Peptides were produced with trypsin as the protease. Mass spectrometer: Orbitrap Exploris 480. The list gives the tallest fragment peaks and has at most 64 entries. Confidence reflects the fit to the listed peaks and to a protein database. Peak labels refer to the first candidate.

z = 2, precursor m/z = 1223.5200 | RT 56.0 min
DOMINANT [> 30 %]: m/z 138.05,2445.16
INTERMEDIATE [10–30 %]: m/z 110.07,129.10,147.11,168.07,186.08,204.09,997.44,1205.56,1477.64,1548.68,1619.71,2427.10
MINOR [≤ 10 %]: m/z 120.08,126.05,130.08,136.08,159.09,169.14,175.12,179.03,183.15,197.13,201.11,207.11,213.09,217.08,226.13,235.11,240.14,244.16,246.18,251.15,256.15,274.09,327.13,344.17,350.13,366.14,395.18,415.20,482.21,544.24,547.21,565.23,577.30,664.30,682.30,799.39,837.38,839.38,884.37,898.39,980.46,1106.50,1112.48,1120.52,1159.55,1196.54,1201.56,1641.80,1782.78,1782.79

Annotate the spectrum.
147.11 y1, 246.18 y2, 395.18 y3, 482.21 y4, 682.30 y6, 884.37 y8, 997.44 y9, 1112.48 y10, 1477.64 y13, 1548.68 y14, 1619.71 y15, 1782.78 y16, 235.11 b2, 350.13 b3, 565.23 b6, 664.30 b7, 898.39 b9, 1106.50 b11, 547.21 b6-18, 1201.56 b12-18, 207.11 a2, 110.07 imm H, 120.08 imm F, 136.08 imm Y

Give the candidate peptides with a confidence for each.
SFDSGAVYAAHLDN[Deamidated]ISDAESC[Methylthio]VK (prob. 99%)

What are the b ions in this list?
b2, b3, b6, b7, b9 and b11.

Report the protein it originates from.
Kunitz-type protease inhibitor 2 (mig-6, A0AAD8CG40, Acipenser oxyrinchus), residues 52 to 74.

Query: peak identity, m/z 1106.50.
You are looking at b11 at m/z 1106.50, which corresponds to the first 11 residues (SFDSGAVYAAH), charge 1+.